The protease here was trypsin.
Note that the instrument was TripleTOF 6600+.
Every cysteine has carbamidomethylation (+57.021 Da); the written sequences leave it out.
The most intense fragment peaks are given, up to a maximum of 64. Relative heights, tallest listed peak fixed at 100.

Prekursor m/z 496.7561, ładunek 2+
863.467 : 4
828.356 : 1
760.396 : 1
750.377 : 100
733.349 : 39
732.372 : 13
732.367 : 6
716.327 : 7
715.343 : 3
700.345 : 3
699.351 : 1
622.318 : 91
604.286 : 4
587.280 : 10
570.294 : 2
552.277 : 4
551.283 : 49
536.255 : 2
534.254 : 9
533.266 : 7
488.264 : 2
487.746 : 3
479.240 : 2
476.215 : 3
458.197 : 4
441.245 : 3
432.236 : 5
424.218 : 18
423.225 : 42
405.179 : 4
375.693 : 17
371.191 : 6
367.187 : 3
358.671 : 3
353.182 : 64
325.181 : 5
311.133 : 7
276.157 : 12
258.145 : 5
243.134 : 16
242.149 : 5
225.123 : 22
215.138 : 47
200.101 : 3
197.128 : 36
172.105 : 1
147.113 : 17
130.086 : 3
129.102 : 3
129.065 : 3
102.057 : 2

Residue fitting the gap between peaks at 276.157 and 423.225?
The distance between the peaks is 147.068, which fits the residue mass of phenylalanine (F), 147.068.

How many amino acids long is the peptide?
Length: 8 residues.

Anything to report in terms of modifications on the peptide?
The answer is no.

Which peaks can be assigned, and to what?
y6 750.38
y5 622.32
b3-H2O 353.18
y4 551.28
a2 215.14
y3 423.23
y6-NH3 733.35
b2-H2O 225.12
b4-H2O 424.22
y6++ 375.69
y1 147.11
b2 243.13
y2 276.16
y4-NH3 534.25
y4-H2O 533.27
b3 371.19
y6-H2O 732.37
y2-H2O 258.15
int IQ 242.15
y7++ 432.24
int QFE 405.18
y7 863.47
b5-H2O 552.28
y1-NH3 130.09
int AQFE 476.22
parent-H2O++ 487.75
int IQAQ 441.25
y1-H2O 129.10
a1 102.06
b5 570.29
b6-H2O 699.35

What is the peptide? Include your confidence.
EIQAQFEK
Probability correct: 99%
Alternatives: none close

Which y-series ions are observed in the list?
y1, y2, y3, y4, y5, y6 and y7.